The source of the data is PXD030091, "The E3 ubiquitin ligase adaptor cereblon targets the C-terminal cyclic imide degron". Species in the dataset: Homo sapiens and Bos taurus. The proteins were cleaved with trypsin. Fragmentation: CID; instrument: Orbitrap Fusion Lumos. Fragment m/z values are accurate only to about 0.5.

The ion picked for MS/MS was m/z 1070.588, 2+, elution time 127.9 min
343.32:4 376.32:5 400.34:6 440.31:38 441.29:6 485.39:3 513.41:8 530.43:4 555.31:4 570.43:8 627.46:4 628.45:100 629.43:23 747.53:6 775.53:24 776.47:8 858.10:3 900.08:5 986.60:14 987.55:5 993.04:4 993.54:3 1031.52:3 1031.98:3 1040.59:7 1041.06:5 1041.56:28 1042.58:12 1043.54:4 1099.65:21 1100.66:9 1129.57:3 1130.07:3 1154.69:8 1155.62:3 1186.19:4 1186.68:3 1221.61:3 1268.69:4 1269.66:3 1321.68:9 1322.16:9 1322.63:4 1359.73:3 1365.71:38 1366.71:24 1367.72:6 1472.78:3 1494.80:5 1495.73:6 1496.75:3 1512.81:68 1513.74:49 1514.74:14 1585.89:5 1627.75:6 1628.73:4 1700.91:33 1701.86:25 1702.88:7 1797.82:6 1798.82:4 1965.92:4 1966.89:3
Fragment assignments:
y4 440.31
y5 +D 555.31
y9 1041.56
y10 +L 1154.69
y11 +N 1268.69
y12 +P 1365.71
y13 +F 1512.81
y14 +D 1627.75
y16 +GL 1797.82
b1 +(+229.16)-L 343.32
b2 +G 400.34
b3 +L 513.41
b4 +D 628.45
b5 +F 775.53
b7 +PN 986.60
b8 +L 1099.65
b10 +PY 1359.73
b11 +L 1472.78
b12 +I 1585.89
b13 +D 1700.91
y13-H2O 1494.80
y13-NH3 1495.73
a3 485.39
a5 747.53
y4 isotope 441.29
b4 isotope 629.43
b5 isotope 776.47
b7 isotope 987.55
y9 isotope 1042.58
b8 isotope 1100.66
y10 isotope 1155.62
y11 isotope 1269.66
y12 isotope 1366.71
y13-NH3 isotope 1496.75
y13 isotope 1513.74
y14 isotope 1628.73
b13 isotope 1701.86
y16 isotope 1798.82
Peptide candidates:
* (+229.16)-LGLDFPNLPYLIDGAHR, probability 99%
Modifications: a TMT 6/10/11-plex tag on the N-terminus
Explained intensity: 82%
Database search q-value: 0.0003
Precursor neutral mass: 2139.161 Da